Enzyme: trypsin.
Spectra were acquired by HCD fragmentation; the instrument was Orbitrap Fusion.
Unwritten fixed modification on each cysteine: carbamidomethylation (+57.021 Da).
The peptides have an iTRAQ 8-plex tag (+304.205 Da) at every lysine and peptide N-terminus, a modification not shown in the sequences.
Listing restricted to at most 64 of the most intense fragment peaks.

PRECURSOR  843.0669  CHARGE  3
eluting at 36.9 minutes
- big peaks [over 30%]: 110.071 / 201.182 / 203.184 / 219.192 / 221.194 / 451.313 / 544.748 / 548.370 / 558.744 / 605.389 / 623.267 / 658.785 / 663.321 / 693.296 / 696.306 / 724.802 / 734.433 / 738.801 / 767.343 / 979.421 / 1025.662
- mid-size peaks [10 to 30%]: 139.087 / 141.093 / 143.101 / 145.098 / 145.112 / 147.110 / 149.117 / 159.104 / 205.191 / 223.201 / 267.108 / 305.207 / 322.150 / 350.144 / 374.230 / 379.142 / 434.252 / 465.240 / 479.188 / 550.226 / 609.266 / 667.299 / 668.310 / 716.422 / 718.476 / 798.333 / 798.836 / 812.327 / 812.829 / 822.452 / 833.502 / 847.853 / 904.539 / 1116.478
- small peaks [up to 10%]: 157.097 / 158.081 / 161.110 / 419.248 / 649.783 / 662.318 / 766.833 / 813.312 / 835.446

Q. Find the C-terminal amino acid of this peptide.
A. Lysine, K.

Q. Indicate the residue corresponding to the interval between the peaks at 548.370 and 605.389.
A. They sit 57.019 apart, and that matches glycine (G) (residue mass 57.021).

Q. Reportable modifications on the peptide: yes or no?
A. No.

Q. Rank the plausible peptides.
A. CCAAPDHEACFAVEGPK, probability 99%

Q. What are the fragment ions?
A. y1+ = 451.313 | y2+ = 548.370 | y3+ = 605.389 | y4+ = 734.433 | y5+ = 833.502 | y6+ = 904.539 | b1+ = 465.240 | b3+ = 696.306 | b4+ = 767.343 | b6+ = 979.421 | b7+ = 1116.478 | b7++ = 558.744 | b8++ = 623.267 | b9++ = 658.785 | b10++ = 738.801 | b11++ = 812.327 | b12++ = 847.853 | y4-H2O+ = 716.422 | b9-H2O++ = 649.783 | a3+ = 668.310 | HE internal = 267.108 | PDH internal = 350.144 | ACF internal = 379.142 | PDHE internal = 479.188 | PDHEA internal = 550.226 | immonium H = 110.071 | b11++ isotope = 812.829